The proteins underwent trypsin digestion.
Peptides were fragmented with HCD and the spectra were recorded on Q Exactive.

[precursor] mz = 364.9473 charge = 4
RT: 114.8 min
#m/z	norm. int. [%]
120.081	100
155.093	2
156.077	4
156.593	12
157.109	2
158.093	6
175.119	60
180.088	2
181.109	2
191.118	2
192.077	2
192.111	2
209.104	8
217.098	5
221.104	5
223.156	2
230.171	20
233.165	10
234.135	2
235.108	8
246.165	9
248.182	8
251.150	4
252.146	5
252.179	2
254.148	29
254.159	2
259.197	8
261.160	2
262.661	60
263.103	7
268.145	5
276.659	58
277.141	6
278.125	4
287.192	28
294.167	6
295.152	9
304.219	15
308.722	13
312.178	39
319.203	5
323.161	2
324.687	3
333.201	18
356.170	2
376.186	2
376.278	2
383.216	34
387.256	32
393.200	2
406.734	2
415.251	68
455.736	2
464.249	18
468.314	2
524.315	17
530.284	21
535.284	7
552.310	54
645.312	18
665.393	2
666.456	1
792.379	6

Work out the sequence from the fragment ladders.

The 4+ precursor ion, m/z 364.9473, has neutral mass 1455.760 Da.

The y ions, taken from the C-terminus, build up from water plus a proton (19.018):
y1 175.119: +156.101 = R
y2 312.178: +137.059 = H
y3 383.216: +71.038 = A
y4 530.284: +147.068 = F
y5 645.312: +115.028 = D
y6 792.379: +147.067 = F
What is left from the last y ion to MH+: 664.39 = an open gap

Start at 1.007 (a proton) and follow the b series from the N-terminus:
b1 287.192: +286.185 = G with the terminal +229.16
b2 415.251: +128.059 = Q
b3 552.310: +137.059 = H
b4 665.393: +113.083 = L/I

This spectrum was matched to (tmt)-GQHLFDFAHR, which has a computed mass of 1455.757 Da. Caveat: nothing in these steps tells L from I.

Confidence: 0.99
Marked peaks: {"120.08": "imm F", "156.59": "y2++", "157.11": "y1-H2O", "158.09": "y1-NH3", "175.12": "y1", "181.11": "internal AH-CO", "192.11": "y3++", "209.10": "internal AH", "223.16": "internal HL-CO", "230.17": "cleaved tag", "233.17": "internal LF-CO", "235.11": "internal FD-CO", "251.15": "internal HL", "259.20": "a1", "261.16": "internal LF", "263.10": "internal FD", "268.15": "b3-NH3++", "276.66": "b3++", "287.19": "b1", "294.17": "y2-H2O", "295.15": "y2-NH3", "312.18": "y2", "323.16": "y5++", "324.69": "b4-NH3++", "333.20": "b4++", "356.17": "internal FAH", "376.19": "internal LFD", "383.22": "y3", "387.26": "a2", "406.73": "b5++", "415.25": "b2", "455.74": "b6-NH3++", "464.25": "b6++", "524.32": "a3", "530.28": "y4", "535.28": "b3-NH3", "552.31": "b3", "645.31": "y5", "665.39": "b4", "792.38": "y6"}